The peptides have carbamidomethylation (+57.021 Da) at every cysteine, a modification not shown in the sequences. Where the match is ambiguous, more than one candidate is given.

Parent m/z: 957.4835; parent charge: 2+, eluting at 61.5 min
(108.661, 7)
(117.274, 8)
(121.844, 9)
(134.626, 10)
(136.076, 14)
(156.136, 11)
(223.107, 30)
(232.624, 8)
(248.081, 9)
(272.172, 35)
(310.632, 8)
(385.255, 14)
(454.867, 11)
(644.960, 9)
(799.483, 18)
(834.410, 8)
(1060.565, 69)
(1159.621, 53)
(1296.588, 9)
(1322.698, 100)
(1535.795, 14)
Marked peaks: 136.076: imm Y; 223.107: a2; 272.172: y2; 385.255: y3; 799.483: y7; 1060.565: y9; 1159.621: y10; 1322.698: y11; 1535.795: y13
Peptide call: SYQNVYVCTGPLFLPR
Conf.: 90%
Also possible: none in contention
Chemical formula: C88H132N22O24S; Explained intensity: 76%; Bonds covered: 7 of 15; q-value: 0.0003; Source protein: Endonuclease G, mitochondrial (ENDOG, Q14249); Location: 189-204; Observed mass: 1912.952 Da; Order taken from the database: S1-Q3, N4-V5, C8-T9, G10-F13, P15-R16

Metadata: The sample is from Homo sapiens. The sample: run type: fraction series; material: kidney cortex biopsy, pooled; fraction: gel slice 18. Proteins were digested with trypsin. The data come from Q Exactive HF.